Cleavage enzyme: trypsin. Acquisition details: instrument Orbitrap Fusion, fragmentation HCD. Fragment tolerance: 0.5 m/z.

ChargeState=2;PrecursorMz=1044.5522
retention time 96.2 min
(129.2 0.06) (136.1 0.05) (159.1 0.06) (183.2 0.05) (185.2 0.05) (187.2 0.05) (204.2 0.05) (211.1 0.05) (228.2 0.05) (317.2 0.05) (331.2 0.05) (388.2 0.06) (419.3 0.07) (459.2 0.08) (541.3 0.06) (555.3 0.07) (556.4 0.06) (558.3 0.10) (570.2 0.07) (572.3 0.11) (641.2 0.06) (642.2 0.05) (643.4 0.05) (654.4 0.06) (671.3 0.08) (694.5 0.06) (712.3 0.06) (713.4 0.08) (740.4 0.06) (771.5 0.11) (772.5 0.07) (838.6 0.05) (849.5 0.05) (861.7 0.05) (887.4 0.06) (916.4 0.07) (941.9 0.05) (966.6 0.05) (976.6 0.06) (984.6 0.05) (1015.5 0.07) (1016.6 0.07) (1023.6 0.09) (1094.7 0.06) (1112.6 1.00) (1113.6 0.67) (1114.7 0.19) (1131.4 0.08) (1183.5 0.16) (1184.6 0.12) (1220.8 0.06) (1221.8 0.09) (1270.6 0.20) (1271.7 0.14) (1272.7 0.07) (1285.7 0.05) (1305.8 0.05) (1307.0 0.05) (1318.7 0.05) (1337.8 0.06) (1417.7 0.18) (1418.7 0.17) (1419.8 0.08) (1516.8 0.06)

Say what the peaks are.
419.3 -> y_4 | 771.5 -> y_8 | 1015.5 -> y_10 | 1112.6 -> y_11 | 1183.5 -> y_12 | 1270.6 -> y_13 | 1417.7 -> y_14 | 1516.8 -> y_15 | 228.2 -> b_2 | 331.2 -> b_3 | 572.3 -> b_6 | 671.3 -> b_7 | 976.6 -> b_10 | 129.2 -> y_1-H2O | 1094.7 -> y_11-H2O | 211.1 -> b_2-NH3 | 555.3 -> b_6-NH3 | 654.4 -> b_7-NH3 | 887.4 -> b_9-H2O | 643.4 -> a_7 | 772.5 -> y_8 13C | 1113.6 -> y_11 13C | 1184.6 -> y_12 13C | 1271.7 -> y_13 13C | 1418.7 -> y_14 13C

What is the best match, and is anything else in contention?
{"INCVAAVFSAPPFPAAIGSQK": 0.99}

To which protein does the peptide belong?
PH and SEC7 domain-containing protein 3 (Psd3, Q2PFD7), residues 882 to 902.